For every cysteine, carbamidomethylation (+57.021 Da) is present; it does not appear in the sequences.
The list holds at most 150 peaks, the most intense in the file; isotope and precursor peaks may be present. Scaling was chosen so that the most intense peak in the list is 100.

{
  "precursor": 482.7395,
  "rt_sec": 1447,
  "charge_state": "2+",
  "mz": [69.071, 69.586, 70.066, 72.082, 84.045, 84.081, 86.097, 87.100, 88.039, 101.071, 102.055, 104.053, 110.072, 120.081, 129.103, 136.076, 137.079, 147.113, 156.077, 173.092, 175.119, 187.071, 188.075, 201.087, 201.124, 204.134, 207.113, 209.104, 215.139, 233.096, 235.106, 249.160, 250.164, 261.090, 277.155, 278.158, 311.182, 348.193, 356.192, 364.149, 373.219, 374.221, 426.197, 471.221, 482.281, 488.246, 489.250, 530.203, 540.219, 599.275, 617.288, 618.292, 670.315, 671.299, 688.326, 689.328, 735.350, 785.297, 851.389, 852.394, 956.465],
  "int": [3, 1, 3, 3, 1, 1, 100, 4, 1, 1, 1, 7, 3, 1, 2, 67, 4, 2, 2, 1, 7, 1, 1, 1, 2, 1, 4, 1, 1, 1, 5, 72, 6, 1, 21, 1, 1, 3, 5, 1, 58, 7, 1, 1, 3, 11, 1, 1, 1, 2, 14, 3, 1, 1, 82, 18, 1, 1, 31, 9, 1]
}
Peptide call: IYAEDPTR
Est. probability: 99%
Alternatives: none
Mods: none; Molecular formula: C42H65N11O15; Precursor mass error: -1.8 ppm; Share of listed intensity explained: 93%; Bond coverage: 6 of 7; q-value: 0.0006; Precursor neutral mass: 963.464 Da; Residues the ladder does not order: P6-T7
Ions assigned: 70.066 (P immonium), 84.045 (E-H2O immonium), 86.097 (L/I immonium), 87.100 (L/I immonium 13C), 88.039 (D immonium), 102.055 (E immonium), 136.076 (Y immonium), 137.079 (Y immonium 13C), 173.092 (AE-CO internal), 175.119 (y1), 201.087 (AE internal), 207.113 (YA-CO internal), 235.106 (YA internal), 249.160 (a2), 250.164 (a2 13C), 277.155 (b2), 278.158 (b2 13C), 348.193 (b3), 356.192 (y3-NH3), 364.149 (YAE internal), 373.219 (y3), 374.221 (y3 13C), 426.197 (y7²⁺), 471.221 (y4-NH3), 488.246 (y4), 489.250 (y4 13C), 599.275 (y5-H2O), 617.288 (y5), 618.292 (y5 13C), 670.315 (y6-H2O), 671.299 (b6-H2O), 688.326 (y6), 689.328 (y6 13C), 851.389 (y7), 852.394 (y7 13C)

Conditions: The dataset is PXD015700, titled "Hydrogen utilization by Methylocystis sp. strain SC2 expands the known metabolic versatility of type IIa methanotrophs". Taxonomy: Methylocystis hydrogenophila. Sample conditions: strain: SC2; material: cells. Peptides were produced with trypsin as the protease. Data acquired on Q Exactive.